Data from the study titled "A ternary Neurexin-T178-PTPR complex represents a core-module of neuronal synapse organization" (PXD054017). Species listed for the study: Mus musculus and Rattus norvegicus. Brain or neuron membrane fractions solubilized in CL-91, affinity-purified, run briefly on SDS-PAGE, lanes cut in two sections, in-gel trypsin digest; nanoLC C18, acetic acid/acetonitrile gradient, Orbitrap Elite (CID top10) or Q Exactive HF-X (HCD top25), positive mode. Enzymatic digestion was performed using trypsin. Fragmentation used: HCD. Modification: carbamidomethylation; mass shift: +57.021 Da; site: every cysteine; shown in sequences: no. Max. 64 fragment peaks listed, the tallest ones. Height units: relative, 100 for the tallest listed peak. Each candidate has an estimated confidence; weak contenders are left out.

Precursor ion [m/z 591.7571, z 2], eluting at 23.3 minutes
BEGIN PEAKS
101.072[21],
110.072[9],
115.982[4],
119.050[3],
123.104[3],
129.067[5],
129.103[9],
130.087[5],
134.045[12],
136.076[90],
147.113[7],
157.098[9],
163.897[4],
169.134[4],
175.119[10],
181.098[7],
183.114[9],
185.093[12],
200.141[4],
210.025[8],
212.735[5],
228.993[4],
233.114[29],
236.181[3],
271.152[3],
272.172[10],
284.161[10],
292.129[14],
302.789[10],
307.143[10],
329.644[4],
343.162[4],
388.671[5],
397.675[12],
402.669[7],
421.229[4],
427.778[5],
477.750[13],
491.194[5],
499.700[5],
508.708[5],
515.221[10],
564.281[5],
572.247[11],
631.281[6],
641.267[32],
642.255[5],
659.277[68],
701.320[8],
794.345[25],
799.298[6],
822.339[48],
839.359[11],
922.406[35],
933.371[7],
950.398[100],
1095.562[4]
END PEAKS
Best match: NRDEGSYQVD
Probability correct: 99%
Other possibilities: none in contention
PTMs: none; Calculated monoisotopic mass: 1181.4949 Da; Precursor mass error: +4.0 ppm; Share of listed intensity explained: 67%; Bonds covered: 7 of 9; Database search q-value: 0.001; Neutral mass: 1181.500 Da; Termini: one end was not made by the enzyme; Residues the ladder does not order: N1-R2, D3-E4
Peak annotations: immonium Q at 101.072, y1 at 134.045, immonium Y at 136.076, y2 at 233.114, b2 at 271.152, internal-YQ at 292.129, y3-H2O at 343.162, b7-H2O++ at 402.669, b4 at 515.221, b5 at 572.247, a6 at 631.281, b6-H2O at 641.267, b6-NH3 at 642.255, b6 at 659.277, a7 at 794.345, b7 at 822.339, a8 at 922.406, b8-NH3 at 933.371, b8 at 950.398